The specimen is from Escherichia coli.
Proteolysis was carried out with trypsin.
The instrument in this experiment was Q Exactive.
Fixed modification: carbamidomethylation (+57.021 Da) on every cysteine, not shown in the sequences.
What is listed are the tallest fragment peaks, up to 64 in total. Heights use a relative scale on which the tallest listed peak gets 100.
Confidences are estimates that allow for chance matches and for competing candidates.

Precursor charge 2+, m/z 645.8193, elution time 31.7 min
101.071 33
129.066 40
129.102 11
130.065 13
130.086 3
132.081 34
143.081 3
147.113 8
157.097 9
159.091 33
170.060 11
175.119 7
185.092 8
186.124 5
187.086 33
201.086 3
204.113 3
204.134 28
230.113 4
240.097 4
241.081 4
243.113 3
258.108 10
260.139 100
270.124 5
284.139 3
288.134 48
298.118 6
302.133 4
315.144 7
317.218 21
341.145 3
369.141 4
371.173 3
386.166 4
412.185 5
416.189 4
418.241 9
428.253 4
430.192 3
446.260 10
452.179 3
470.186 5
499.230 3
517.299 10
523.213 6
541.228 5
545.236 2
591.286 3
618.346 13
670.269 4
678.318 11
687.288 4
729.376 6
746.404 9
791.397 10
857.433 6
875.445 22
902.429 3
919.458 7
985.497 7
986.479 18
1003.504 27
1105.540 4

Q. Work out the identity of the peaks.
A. a2+ (260.139), b2+ (288.134), Q immonium (101.071), W immonium (159.091), y2+ (204.134), y9+ (1003.504), y8+ (875.445), y3+ (317.218), y9-NH3+ (986.479), y6+ (618.346), y1-H2O+ (129.102), y5+ (517.299), y4+ (446.260), internal QE (258.108), y7+ (746.404), y1+ (147.113), internal WQ (315.144), y9-H2O+ (985.497), y7-NH3+ (729.376), y8-H2O+ (857.433), b2-H2O+ (270.124), y2-H2O+ (186.124), b3+ (416.189), internal QE-H2O (240.097), internal QEQ (386.166), internal TAE (302.133), internal QT (230.113), y4-H2O+ (428.253), y1-NH3+ (130.086), internal AE (201.086), internal EQTA (430.192), b4+ (545.236)

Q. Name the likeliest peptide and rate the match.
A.
1. TWQEQTAELGK [0.99]

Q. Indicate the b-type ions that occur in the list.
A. b2, b3 and b4.

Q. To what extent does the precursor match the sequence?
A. The theoretical value, m/z 645.8199, yields a relative error of -0.9 ppm.

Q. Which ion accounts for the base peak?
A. The peak at m/z 260.139 is assigned to a2+, which represents the first 2 residues (TW), charge 1+, minus CO.

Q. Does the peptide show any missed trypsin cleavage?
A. Missed sites: 0.